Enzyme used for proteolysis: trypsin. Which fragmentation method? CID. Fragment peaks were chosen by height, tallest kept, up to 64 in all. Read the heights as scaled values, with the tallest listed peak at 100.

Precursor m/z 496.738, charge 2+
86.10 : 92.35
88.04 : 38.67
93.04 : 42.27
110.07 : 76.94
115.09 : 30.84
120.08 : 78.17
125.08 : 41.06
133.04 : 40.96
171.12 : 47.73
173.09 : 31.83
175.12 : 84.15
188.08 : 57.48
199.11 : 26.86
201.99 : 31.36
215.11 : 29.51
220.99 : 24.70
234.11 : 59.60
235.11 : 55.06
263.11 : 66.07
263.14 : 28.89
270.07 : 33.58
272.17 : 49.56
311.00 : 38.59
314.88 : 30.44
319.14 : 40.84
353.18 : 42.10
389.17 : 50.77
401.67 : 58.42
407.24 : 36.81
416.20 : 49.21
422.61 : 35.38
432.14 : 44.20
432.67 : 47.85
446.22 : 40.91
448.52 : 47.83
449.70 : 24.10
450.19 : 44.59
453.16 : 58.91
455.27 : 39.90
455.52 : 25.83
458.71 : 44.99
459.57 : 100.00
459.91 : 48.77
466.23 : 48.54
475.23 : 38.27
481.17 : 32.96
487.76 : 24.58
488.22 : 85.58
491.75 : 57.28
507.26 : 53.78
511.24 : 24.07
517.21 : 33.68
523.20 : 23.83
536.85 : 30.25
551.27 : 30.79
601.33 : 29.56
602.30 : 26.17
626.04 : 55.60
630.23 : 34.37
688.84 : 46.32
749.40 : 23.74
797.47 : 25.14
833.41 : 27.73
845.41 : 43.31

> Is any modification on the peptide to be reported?
Nope.

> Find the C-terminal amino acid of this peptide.
That is arginine (R).

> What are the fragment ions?
175.12 [y1+ +R] | 601.33 [y5+] | 845.41 [y7+ +DE] | 263.11 [b2+ +FD] | 235.11 [a2+] | 488.22 [precursor-NH3++] | 86.10 [immonium L/I] | 120.08 [immonium F]

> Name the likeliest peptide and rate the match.
1) FDESLPER - 95%